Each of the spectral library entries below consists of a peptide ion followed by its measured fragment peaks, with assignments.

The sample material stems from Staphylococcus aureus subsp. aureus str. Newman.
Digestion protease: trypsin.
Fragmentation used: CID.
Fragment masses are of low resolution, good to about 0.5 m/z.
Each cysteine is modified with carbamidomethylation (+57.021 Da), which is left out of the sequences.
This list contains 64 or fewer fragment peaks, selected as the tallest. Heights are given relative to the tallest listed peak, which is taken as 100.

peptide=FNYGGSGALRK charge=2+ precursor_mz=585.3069
1041.64 | 8%; 1033.65 | 7%; 1023.57 | 10% "b10"; 909.52 | 22% "y9 isotope"; 908.55 | 63% "y9"
805.25 | 5%; 803.39 | 7%; 780.26 | 5%; 773.87 | 5%; 762.32 | 6%
746.43 | 27% "y8 isotope"; 745.45 | 100% "y8"; 730.57 | 5%; 729.75 | 5%; 727.53 | 7% "y8-H2O"
699.38 | 5%; 689.40 | 6% "y7 isotope"; 688.40 | 27% "y7"; 670.40 | 6% "y7-H2O"; 632.38 | 5% "y6 isotope"
631.46 | 14% "y6"; 618.38 | 8%; 617.37 | 7%; 576.99 | 75%; 576.14 | 42% "prec-H2O++"
573.87 | 14%; 573.10 | 9%; 570.43 | 32%; 567.97 | 27%; 567.19 | 17%
565.84 | 11%; 565.00 | 11%; 564.04 | 8%; 563.10 | 13%; 559.99 | 9%
558.85 | 11%; 553.87 | 15%; 552.85 | 5%; 550.04 | 6%; 546.52 | 6%
545.38 | 10% "y5 isotope"; 544.44 | 22% "y5"; 542.83 | 5%; 521.46 | 5%; 519.41 | 7%
517.38 | 13%; 512.37 | 14%; 511.74 | 31% "y10++"; 508.49 | 6%; 503.98 | 6%
503.23 | 11%; 495.32 | 5%; 494.36 | 11%; 489.94 | 6%; 475.26 | 7%
454.86 | 91% "y9++"; 445.97 | 8%; 425.20 | 16% "b3"; 416.38 | 6% "y3"; 373.46 | 7%
363.14 | 5%; 262.08 | 34% "b2"; 245.09 | 11% "b2-NH3"; 217.05 | 10%
Assignment confidence: 99%

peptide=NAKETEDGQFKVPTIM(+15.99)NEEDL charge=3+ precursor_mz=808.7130
1205.70 | 5%; 1204.64 | 5%; 1177.63 | 4% "y10 isotope"; 1176.58 | 5% "y10"; 1147.36 | 20% "b20++"
1120.46 | 10% "b10"; 1092.71 | 4%; 1091.72 | 8%; 1090.71 | 4%; 1089.83 | 23% "b19++"
1088.60 | 4%; 1078.57 | 12% "y9 isotope"; 1077.48 | 45% "y9"; 1025.69 | 7%; 1024.95 | 9% "b18++"
1001.70 | 5%; 1001.09 | 5%; 973.51 | 3% "b9"; 962.58 | 5%; 960.83 | 7%
947.61 | 6%; 946.51 | 11%; 945.55 | 6%; 936.40 | 3%; 917.85 | 4%
904.66 | 4%; 903.76 | 21% "b16++"; 878.85 | 4%; 830.15 | 32% "b15++"; 821.23 | 7%
799.67 | 11%; 793.62 | 4%; 792.53 | 4%; 791.59 | 7%; 790.68 | 8%
788.11 | 7%; 787.27 | 7%; 786.22 | 8%; 782.82 | 4%; 774.01 | 5%
773.35 | 13% "b14++"; 767.38 | 8% "y6 isotope"; 766.24 | 22% "y6"; 764.95 | 8%; 759.09 | 7%
756.21 | 6%; 748.49 | 4%; 746.42 | 6%; 738.16 | 4%; 730.67 | 4%
722.75 | 5%; 695.66 | 7%; 694.82 | 21%; 683.87 | 5%; 675.41 | 4%
674.50 | 100% "b12++"; 665.54 | 13% "b12-H2O++"; 660.48 | 5%; 634.98 | 6%; 625.48 | 4%
624.79 | 7%; 619.34 | 7% "y5"; 616.02 | 4%; 560.72 | 4%
Assignment confidence: 99%

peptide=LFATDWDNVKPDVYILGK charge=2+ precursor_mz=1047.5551
1891.98 | 10% "b16 isotope"; 1891.07 | 15% "b16"; 1778.96 | 12% "b15 isotope"; 1777.89 | 18% "b15"; 1664.84 | 8% "b14"
1661.85 | 6% "y14"; 1547.92 | 8%; 1547.17 | 13%; 1501.84 | 9% "b13"; 1403.81 | 7% "b12 isotope"
1402.69 | 22% "b12"; 1364.79 | 7%; 1361.86 | 11% "y12 isotope"; 1360.81 | 22% "y12"; 1344.87 | 10%
1343.76 | 7% "y12-NH3"; 1340.79 | 10%; 1339.81 | 45%; 1338.74 | 25%; 1246.82 | 20% "y11 isotope"
1245.79 | 27% "y11"; 1218.84 | 7%; 1217.76 | 9%; 1190.54 | 14% "b10"; 1132.72 | 9% "y10 isotope"
1131.86 | 12% "y10"; 1119.62 | 9%; 1118.56 | 18%; 1063.57 | 12% "b9 isotope"; 1062.60 | 20% "b9"
1033.72 | 21% "y9 isotope"; 1032.86 | 49% "y9"; 1032.12 | 8%; 1030.60 | 9%; 1029.91 | 12%
1026.68 | 7%; 1016.97 | 10%; 974.64 | 8% "b17++"; 954.82 | 8%; 946.46 | 7% "b8-NH3"
929.70 | 8%; 918.60 | 7%; 917.84 | 26% "y16++"; 908.66 | 12% "y16-H2O++"; 905.69 | 39% "y8 isotope"
904.57 | 100% "y8"; 889.90 | 7%; 886.66 | 11% "y8-H2O"; 883.37 | 7%; 882.15 | 22% "y15++"
873.46 | 7%; 856.67 | 9%; 855.73 | 13%; 849.42 | 12% "b7"; 831.44 | 11% "b7-H2O"
829.55 | 16%; 807.68 | 7% "y7"; 802.49 | 7%; 774.18 | 32% "y13++"; 734.45 | 7% "b6"
716.52 | 12% "b6-H2O"; 692.53 | 20% "y6"; 593.49 | 9% "y5"; 548.28 | 7% "b5"
Assignment confidence: 90%

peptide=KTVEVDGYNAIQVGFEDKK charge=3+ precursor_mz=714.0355
1077.55 | 20% "b10"; 1007.13 | 51%; 1006.47 | 58% "b9 or y18++"; 997.82 | 24% "b18++ or y18-H2O++"; 996.66 | 19%
956.26 | 29% "y17++"; 951.79 | 13% "y8 isotope"; 950.76 | 21% "y8"; 950.04 | 14%; 939.79 | 11%
937.41 | 16%; 934.63 | 12%; 933.47 | 23% "b17++ or y8-NH3"; 906.57 | 22% "y16++"; 903.34 | 11%
885.31 | 13%; 842.28 | 22% "y15++"; 823.60 | 12% "y7 isotope"; 822.53 | 25% "y7"; 818.86 | 12%
789.32 | 12%; 765.51 | 14%; 746.25 | 11%; 734.93 | 11% "y13++"; 723.46 | 25% "y6"
705.47 | 37%; 704.63 | 100%; 702.49 | 18%; 701.73 | 28%; 697.33 | 15%
696.41 | 42%; 695.48 | 31%; 692.90 | 22%; 691.82 | 35%; 687.62 | 21%
684.89 | 11%; 682.68 | 16%; 681.71 | 28%; 679.33 | 15%; 677.52 | 12%
676.38 | 14%; 674.96 | 11%; 672.53 | 11% "b6"; 670.48 | 13%; 669.44 | 13%
666.47 | 13% "y5"; 665.49 | 12%; 664.79 | 15%; 657.33 | 25%; 656.33 | 16%
654.26 | 11%; 652.08 | 16%; 650.99 | 24%; 649.41 | 11%; 642.24 | 12%
631.60 | 13%; 613.19 | 11%; 607.25 | 16%; 605.22 | 11%; 599.69 | 18%
583.57 | 12%; 556.49 | 11%; 544.30 | 12%; 539.28 | 20%
Assignment confidence: 99%